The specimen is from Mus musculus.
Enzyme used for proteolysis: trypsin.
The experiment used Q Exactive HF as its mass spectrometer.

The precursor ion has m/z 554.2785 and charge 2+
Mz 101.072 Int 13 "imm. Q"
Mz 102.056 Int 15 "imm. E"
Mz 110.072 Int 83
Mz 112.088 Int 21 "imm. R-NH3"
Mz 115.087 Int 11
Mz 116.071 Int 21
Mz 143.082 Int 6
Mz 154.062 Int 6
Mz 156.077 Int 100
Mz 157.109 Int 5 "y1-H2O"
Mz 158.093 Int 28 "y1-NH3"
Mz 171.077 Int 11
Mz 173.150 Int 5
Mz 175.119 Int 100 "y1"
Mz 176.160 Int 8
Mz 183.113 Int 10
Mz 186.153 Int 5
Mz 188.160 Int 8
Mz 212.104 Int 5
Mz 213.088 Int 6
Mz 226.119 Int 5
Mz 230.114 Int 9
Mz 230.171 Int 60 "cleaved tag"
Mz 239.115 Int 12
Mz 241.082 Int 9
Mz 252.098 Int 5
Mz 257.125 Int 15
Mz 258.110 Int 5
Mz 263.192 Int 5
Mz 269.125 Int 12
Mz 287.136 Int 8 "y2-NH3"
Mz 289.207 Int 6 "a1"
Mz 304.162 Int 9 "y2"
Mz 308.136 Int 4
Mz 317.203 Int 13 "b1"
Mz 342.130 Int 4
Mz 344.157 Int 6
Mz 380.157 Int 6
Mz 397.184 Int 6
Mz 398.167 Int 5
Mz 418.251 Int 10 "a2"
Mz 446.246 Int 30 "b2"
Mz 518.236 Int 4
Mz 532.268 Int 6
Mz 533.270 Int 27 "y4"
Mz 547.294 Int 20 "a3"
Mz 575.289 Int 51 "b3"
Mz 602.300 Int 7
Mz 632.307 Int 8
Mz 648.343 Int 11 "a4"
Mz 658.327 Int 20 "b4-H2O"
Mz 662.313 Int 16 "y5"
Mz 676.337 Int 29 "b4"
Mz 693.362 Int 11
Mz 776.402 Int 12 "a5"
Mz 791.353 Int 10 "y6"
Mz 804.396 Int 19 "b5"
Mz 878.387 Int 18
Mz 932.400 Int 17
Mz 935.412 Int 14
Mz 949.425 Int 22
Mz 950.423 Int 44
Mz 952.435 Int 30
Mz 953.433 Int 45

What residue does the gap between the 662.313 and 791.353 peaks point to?
gap=129.040; residue=glutamate (E); residue mass=129.043

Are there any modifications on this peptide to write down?
Yes. Modification entry: a TMT 6/10/11-plex tag on the N-terminus.

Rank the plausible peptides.
[+229.1629]-SEETQER, 99%